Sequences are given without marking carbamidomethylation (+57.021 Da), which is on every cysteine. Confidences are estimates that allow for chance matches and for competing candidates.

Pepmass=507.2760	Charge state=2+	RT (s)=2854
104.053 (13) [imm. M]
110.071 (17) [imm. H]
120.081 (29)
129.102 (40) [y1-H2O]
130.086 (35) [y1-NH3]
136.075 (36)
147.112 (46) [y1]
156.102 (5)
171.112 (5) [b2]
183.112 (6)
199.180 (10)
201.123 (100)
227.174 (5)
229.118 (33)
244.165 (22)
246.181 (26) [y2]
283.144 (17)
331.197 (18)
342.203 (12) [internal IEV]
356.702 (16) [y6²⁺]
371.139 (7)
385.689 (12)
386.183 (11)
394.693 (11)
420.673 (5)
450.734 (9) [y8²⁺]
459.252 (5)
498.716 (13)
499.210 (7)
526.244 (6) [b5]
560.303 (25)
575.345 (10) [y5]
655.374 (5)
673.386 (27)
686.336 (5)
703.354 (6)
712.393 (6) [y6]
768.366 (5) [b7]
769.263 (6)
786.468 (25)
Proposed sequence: LGMHSIEVK
Estimated probability: 99%
PTMs: none
Calculated mass: 1012.5376 Da
Error: -0.1 ppm
Intensity explained: 35%
Cleavages seen: 7 of 8
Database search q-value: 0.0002
Residues whose order the peaks leave open: I6-E7

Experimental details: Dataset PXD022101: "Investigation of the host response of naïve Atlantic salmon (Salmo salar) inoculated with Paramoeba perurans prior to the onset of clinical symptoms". The material is from Salmo salar. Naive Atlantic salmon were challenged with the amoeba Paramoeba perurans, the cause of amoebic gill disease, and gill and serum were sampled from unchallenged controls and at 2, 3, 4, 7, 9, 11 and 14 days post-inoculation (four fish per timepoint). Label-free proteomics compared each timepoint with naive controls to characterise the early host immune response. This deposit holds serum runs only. Conditions of this sample: material: blood serum. Digestion protease: trypsin. The measurements used Q Exactive as the mass spectrometer and HCD for fragmentation.